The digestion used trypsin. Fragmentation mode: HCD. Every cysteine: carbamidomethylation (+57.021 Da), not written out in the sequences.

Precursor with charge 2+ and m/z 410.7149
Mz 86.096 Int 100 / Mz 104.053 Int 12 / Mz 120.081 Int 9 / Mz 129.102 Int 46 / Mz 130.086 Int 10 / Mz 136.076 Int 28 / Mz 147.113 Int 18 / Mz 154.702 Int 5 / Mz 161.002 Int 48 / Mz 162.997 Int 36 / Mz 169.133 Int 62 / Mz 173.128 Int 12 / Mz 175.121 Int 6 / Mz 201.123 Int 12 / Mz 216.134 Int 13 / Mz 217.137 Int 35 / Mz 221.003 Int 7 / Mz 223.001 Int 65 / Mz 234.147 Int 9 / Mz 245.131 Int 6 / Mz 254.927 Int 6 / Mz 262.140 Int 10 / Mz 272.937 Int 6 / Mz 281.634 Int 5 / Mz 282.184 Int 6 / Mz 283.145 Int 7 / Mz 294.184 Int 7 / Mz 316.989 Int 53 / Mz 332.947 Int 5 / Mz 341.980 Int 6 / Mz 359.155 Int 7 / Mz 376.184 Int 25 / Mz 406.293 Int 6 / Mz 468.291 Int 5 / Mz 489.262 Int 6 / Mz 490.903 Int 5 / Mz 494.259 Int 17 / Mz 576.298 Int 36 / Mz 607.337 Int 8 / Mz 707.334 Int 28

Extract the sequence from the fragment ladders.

Precursor neutral mass is 819.415 Da (m/z 410.7149, charge state 2+).

Beginning at water plus a proton (19.018), read the y ions from the C-terminus:
y1 147.113: +128.095 = K
y2 262.140: +115.027 = D
y3 376.184: +114.044 = N
y4 489.262: +113.078 = L/I
y5 576.298: +87.036 = S
y6 707.334: +131.036 = M
Remaining mass between the last y ion and MH+: 113.09 = L/I

The sequence assigned to this spectrum is IMSINDK, and its computed mass is 819.416 Da. The steps do not tell L from I, so the letters chosen there are not shown by the ladders.

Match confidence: 0.99
Assignments:
| m/z | ion |
|---|---|
| 86.096 | Imm-L/I |
| 104.053 | Imm-M |
| 129.102 | y1-H2O+ |
| 130.086 | y1-NH3+ |
| 147.113 | y1+ |
| 217.137 | a2+ |
| 245.131 | b2+ |
| 262.140 | y2+ |
| 359.155 | y3-NH3+ |
| 376.184 | y3+ |
| 489.262 | y4+ |
| 576.298 | y5+ |
| 707.334 | y6+ |